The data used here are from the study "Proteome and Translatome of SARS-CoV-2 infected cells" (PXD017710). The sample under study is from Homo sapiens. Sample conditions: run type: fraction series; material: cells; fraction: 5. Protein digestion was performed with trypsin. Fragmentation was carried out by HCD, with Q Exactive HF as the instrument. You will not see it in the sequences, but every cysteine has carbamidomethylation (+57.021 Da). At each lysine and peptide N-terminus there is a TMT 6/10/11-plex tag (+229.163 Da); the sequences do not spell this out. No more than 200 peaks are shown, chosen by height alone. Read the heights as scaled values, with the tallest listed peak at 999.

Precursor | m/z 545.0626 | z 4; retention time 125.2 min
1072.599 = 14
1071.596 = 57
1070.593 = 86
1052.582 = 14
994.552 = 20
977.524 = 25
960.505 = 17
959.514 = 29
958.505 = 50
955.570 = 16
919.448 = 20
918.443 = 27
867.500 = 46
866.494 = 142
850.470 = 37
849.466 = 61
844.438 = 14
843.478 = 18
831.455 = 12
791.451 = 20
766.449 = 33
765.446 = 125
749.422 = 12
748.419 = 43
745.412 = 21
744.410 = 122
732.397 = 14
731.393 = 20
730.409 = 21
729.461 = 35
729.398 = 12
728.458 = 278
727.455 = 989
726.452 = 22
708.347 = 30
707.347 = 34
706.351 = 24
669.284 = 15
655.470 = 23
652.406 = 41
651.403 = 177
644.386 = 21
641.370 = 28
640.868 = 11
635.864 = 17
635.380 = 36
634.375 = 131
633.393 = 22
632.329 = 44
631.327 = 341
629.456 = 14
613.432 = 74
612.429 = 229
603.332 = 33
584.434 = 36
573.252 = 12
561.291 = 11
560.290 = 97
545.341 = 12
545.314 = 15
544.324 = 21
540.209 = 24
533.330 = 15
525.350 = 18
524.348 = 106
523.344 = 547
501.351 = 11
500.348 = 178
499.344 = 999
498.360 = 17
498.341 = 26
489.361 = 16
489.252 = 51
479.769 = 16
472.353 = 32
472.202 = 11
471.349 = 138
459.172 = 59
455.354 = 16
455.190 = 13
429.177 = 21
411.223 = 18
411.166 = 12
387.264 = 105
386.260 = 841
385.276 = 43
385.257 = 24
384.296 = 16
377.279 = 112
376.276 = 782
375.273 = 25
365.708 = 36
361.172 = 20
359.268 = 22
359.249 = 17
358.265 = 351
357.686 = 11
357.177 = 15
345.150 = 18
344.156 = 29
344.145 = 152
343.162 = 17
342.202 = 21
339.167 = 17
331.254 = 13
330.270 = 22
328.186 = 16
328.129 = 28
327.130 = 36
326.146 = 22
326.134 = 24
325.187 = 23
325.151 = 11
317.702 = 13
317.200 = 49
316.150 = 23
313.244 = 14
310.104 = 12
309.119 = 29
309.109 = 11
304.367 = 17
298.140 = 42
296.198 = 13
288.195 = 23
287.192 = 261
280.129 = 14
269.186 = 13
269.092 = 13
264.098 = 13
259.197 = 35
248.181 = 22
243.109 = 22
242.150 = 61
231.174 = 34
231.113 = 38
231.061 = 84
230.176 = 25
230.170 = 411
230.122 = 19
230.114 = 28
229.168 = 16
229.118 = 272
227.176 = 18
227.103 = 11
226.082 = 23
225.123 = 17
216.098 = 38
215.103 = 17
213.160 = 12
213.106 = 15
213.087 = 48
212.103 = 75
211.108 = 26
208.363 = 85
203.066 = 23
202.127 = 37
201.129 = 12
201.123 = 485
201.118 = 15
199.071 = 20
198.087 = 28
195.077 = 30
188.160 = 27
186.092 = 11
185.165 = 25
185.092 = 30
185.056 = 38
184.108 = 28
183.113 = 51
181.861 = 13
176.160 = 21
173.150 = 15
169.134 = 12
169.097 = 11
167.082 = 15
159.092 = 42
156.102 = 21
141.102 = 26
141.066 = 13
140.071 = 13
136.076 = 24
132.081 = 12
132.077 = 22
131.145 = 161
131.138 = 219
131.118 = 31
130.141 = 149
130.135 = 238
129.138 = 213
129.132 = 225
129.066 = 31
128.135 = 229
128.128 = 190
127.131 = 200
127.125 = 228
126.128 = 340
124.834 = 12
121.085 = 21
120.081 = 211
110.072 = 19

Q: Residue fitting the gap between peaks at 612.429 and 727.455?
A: The spacing of 115.026 matches aspartate (D), whose residue mass is 115.027.

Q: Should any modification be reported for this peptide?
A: No, there is none to report.

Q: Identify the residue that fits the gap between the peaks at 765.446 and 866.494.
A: A residue mass of 101.048, that of threonine (T), matches the observed gap of 101.048.

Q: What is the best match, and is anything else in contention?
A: GVLLDIDDLQTNQFK [near certain]

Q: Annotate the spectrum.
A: [(120.081, "F immonium"), (121.085, "F immonium M+1"), (126.128, "reporter"), (127.125, "reporter"), (127.131, "reporter"), (128.128, "reporter"), (128.135, "reporter"), (129.132, "reporter"), (129.138, "reporter"), (130.135, "reporter"), (130.141, "reporter"), (131.138, "reporter"), (131.145, "reporter"), (185.165, "VL-CO internal"), (198.087, "TN-H2O internal"), (201.123, "LD-CO internal"), (202.127, "LD-CO internal M+1"), (203.066, "DD-CO internal"), (212.103, "QT-H2O internal"), (213.106, "QT-H2O internal M+1"), (213.160, "VL internal"), (216.098, "TN internal"), (227.176, "LL internal"), (229.118, "LD internal"), (230.114, "QT internal"), (230.122, "LD internal M+1"), (230.170, "whole tag"), (231.061, "DD internal"), (242.150, "LQ internal"), (243.109, "NQ internal"), (259.197, "a1"), (287.192, "b1"), (288.195, "b1 M+1"), (326.146, "QTN-H2O internal"), (342.202, "LLD internal"), (344.145, "DID internal"), (344.156, "QTN internal"), (345.150, "DID internal M+1"), (357.177, "DLQ internal"), (358.265, "a2"), (359.249, "y1-NH3"), (359.268, "a2 M+1"), (376.276, "y1"), (377.279, "y1 M+1"), (386.260, "b2"), (387.264, "b2 M+1"), (459.172, "DIDD internal"), (471.349, "a3"), (472.202, "DDLQ internal"), (472.353, "a3 M+1"), (499.344, "b3"), (500.348, "b3 M+1"), (501.351, "b3 M+2"), (523.344, "y2"), (524.348, "y2 M+1"), (525.350, "y2 M+2"), (584.434, "a4"), (612.429, "b4"), (613.432, "b4 M+1"), (633.393, "y3-H2O"), (634.375, "y3-NH3"), (635.380, "y3-NH3 M+1"), (651.403, "y3"), (652.406, "y3 M+1"), (727.455, "b5"), (728.458, "b5 M+1"), (729.461, "b5 M+2"), (748.419, "y4-NH3"), (749.422, "y4-NH3 M+1"), (765.446, "y4"), (766.449, "y4 M+1"), (849.466, "y5-NH3"), (850.470, "y5-NH3 M+1"), (866.494, "y5"), (867.500, "y5 M+1"), (955.570, "b7"), (977.524, "y6-NH3"), (994.552, "y6"), (1052.582, "b8-H2O"), (1070.593, "b8"), (1071.596, "b8 M+1"), (1072.599, "b8 M+2")]

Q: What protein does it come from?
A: Ras GTPase-activating-like protein IQGAP2 (IQGAP2, Q13576), residues 1490 to 1504.

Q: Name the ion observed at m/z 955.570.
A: The signal at m/z 955.570 is annotated b7: the first 7 residues (GVLLDID), charge 1+.

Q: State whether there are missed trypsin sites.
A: No.